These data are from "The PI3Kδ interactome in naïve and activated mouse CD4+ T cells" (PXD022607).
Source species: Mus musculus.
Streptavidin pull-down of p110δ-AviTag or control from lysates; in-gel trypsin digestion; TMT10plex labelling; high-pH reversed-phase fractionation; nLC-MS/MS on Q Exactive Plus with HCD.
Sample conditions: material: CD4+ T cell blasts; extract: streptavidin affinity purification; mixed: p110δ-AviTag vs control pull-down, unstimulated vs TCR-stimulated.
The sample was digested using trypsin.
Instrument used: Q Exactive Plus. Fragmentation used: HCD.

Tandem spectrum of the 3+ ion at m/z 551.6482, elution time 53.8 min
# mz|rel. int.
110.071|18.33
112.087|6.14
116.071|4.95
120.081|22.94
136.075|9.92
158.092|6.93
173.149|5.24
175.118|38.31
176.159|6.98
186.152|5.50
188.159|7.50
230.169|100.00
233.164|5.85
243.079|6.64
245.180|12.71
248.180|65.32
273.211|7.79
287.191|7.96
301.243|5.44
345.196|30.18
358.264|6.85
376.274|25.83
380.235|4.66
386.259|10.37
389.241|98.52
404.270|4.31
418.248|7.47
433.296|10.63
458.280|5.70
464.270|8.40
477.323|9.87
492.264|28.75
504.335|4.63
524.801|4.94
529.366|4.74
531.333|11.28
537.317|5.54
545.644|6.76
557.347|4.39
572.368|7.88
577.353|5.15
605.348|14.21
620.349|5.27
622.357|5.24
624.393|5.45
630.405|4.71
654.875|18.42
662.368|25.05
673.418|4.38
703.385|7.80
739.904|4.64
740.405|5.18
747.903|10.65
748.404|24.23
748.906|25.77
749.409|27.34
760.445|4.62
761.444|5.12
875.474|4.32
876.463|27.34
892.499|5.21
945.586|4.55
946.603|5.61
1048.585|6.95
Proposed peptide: (tmt)-DFIGVDSTGK(tmt)R (prob. 99%)
Mass error: -4.3 ppm | Explained intensity: 54% | Backbone bonds with an ion: 7 of 10 | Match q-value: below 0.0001 | From protein: Translation initiation factor eIF2B subunit gamma (Eif2b3, B1AUN2) | Location: 156-166 | Protein's organism: Mus musculus | Measured neutral mass: 1651.923 Da | Order taken from the database: S7-K10
Peak annotations:
112.087,imm(R-NH3)
120.081,imm(F)
158.092,y1-NH3
175.118,y1
230.169,whole tag
345.196,b1
380.235,y5-H2O^2+
389.241,y5^2+
464.270,a2
492.264,b2
524.801,y8^2+
545.644,parent-H2O^3+
572.368,y3-NH3
577.353,a3
605.348,b3
654.875,y10^2+
662.368,b4
673.418,y4-NH3
760.445,y5-NH3
761.444,b5
875.474,y6-NH3
876.463,b6
892.499,y6
1048.585,y8